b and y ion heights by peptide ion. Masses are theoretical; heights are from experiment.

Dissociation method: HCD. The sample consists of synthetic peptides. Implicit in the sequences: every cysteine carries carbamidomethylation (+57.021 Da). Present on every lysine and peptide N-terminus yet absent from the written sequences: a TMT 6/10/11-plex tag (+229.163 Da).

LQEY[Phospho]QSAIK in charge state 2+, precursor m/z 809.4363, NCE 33
BEGIN PEAKS
m/z 343.254 y 63 annotation b1
m/z 376.276 y 100 annotation y1
m/z 471.313 y 36 annotation b2
m/z 489.360 y 28 annotation y2
m/z 560.397 y 18 annotation y3
m/z 600.355 y 24 annotation b3
m/z 638.313 y 1 annotation y8++
m/z 647.429 y 20 annotation y4
m/z 775.488 y 9 annotation y5
m/z 843.385 y 11 annotation b4
m/z 971.444 y 8 annotation b5
m/z 1018.517 y 10 annotation y6
m/z 1058.476 y 5 annotation b6
m/z 1129.513 y 17 annotation b7
m/z 1147.560 y 8 annotation y7
m/z 1242.597 y 21 annotation b8
m/z 1275.618 y 1 annotation y8
END PEAKS

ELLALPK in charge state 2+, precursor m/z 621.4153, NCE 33
BEGIN PEAKS
m/z 359.213 y 35 annotation b1
m/z 376.276 y 12 annotation y1
m/z 472.297 y 33 annotation b2
m/z 473.328 y 100 annotation y2
m/z 585.381 y 38 annotation b3
m/z 586.413 y 29 annotation y3
m/z 656.418 y 51 annotation b4
m/z 657.450 y 43 annotation y4
m/z 769.502 y 49 annotation b5
m/z 770.534 y 31 annotation y5
m/z 883.618 y 12 annotation y6
END PEAKS

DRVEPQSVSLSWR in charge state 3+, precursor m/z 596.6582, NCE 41
BEGIN PEAKS
m/z 175.119 y 100 annotation y1
m/z 251.153 y 69 annotation b2++
m/z 300.687 y 10 annotation b3++
m/z 345.197 y 19 annotation b1
m/z 361.198 y 16 annotation y2
m/z 365.208 y 82 annotation b4++
m/z 374.211 y 2 annotation y6++
m/z 413.735 y 19 annotation b5++
m/z 448.230 y 28 annotation y3
m/z 477.764 y 45 annotation b6++
m/z 501.298 y 8 annotation b2
m/z 521.280 y 64 annotation b7++
m/z 530.283 y 3 annotation y9++
m/z 561.314 y 23 annotation y4
m/z 570.814 y 38 annotation b8++
m/z 614.330 y 80 annotation b9++
m/z 648.346 y 93 annotation y5
m/z 670.872 y 11 annotation b10++
m/z 714.388 y 16 annotation b11++
m/z 722.389 y 19 annotation y12++
m/z 729.409 y 22 annotation b4
m/z 747.415 y 36 annotation y6
m/z 807.428 y 8 annotation b12++
m/z 826.462 y 3 annotation b5
m/z 834.447 y 67 annotation y7
m/z 954.521 y 6 annotation b6
m/z 962.505 y 19 annotation y8
m/z 1041.553 y 18 annotation b7
m/z 1059.558 y 68 annotation y9
m/z 1140.621 y 2 annotation b8
m/z 1188.601 y 7 annotation y10
m/z 1227.653 y 6 annotation b9
m/z 1287.669 y 7 annotation y11
m/z 1427.769 y 2 annotation b11
END PEAKS

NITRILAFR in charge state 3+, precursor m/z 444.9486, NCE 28
BEGIN PEAKS
m/z 175.119 y 47 annotation y1
m/z 253.658 y 2 annotation y4++
m/z 310.200 y 2 annotation y5++
m/z 322.187 y 9 annotation y2
m/z 344.213 y 20 annotation b1
m/z 357.727 y 44 annotation b4++
m/z 388.250 y 4 annotation y6++
m/z 393.224 y 39 annotation y3
m/z 414.269 y 8 annotation b5++
m/z 438.774 y 6 annotation y7++
m/z 457.297 y 39 annotation b2
m/z 470.811 y 23 annotation b6++
m/z 495.316 y 7 annotation y8++
m/z 506.329 y 100 annotation b7++
m/z 558.345 y 15 annotation b3
m/z 579.863 y 50 annotation b8++
m/z 619.393 y 47 annotation y5
m/z 1011.651 y 4 annotation b7
END PEAKS

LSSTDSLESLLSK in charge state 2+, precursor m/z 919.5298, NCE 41
BEGIN PEAKS
m/z 343.254 y 63 annotation b1
m/z 376.276 y 56 annotation y1
m/z 430.286 y 37 annotation b2
m/z 463.308 y 72 annotation y2
m/z 517.318 y 22 annotation b3
m/z 576.392 y 42 annotation y3
m/z 618.366 y 12 annotation b4
m/z 689.476 y 16 annotation y4
m/z 733.393 y 100 annotation b5
m/z 748.406 y 1 annotation y12++
m/z 776.508 y 31 annotation y5
m/z 820.425 y 49 annotation b6
m/z 933.509 y 25 annotation b7
m/z 1018.635 y 5 annotation y7
m/z 1062.552 y 39 annotation b8
m/z 1105.667 y 17 annotation y8
m/z 1149.584 y 32 annotation b9
m/z 1220.694 y 4 annotation y9
m/z 1262.668 y 11 annotation b10
m/z 1321.741 y 3 annotation y10
m/z 1375.752 y 7 annotation b11
m/z 1408.773 y 3 annotation y11
m/z 1462.784 y 2 annotation b12
m/z 1495.805 y 6 annotation y12
END PEAKS